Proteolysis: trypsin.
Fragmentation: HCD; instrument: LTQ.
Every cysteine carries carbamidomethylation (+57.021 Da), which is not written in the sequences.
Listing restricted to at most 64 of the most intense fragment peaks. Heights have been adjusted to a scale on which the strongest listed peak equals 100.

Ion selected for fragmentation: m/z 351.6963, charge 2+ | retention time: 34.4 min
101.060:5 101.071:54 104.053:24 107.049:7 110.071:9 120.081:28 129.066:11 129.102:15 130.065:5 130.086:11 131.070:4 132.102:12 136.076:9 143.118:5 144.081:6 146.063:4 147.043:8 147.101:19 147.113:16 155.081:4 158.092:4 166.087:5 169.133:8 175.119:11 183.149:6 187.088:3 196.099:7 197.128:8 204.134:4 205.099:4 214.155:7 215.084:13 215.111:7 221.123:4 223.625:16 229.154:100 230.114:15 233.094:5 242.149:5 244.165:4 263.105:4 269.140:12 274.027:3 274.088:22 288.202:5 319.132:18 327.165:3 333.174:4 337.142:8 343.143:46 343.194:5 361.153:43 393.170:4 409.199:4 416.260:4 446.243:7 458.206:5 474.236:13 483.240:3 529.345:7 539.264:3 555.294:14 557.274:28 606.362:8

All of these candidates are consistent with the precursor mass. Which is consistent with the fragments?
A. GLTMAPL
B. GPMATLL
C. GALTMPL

GALTMPL, option C.

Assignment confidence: 90%
Interpreted peaks:
  229.154 y2
  101.071 a2
  104.053 imm M
  474.236 b5
  132.102 y1
  129.066 b2
  446.243 a5
  214.155 a3
  242.149 b3
  343.194 b4